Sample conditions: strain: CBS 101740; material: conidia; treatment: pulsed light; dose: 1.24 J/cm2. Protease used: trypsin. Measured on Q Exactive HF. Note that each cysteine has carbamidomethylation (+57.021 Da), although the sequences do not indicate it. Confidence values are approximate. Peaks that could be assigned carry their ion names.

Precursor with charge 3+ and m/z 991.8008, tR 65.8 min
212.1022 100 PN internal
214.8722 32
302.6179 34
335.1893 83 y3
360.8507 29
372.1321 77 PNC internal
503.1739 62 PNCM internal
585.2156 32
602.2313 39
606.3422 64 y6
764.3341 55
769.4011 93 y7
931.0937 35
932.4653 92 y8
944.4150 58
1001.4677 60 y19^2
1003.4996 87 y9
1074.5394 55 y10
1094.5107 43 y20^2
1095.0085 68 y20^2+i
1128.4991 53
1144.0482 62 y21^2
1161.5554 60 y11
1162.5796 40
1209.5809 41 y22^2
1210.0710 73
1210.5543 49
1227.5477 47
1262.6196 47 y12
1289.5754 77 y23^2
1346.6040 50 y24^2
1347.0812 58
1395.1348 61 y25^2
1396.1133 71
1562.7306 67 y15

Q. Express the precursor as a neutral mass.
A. 2972.381 Da; that is (m/z − 1.00728) times 3.

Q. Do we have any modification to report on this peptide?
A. No modification to report.

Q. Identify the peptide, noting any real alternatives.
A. ALPNCMVWRPADGNETSAAYYSALTSK
Confidence in the match: 99%
Runners-up: none close

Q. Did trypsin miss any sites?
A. No.

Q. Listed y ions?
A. y3, y6, y7, y8, y9, y10, y11, y12, y15, y19, y20, y21, y22, y23, y24 and y25.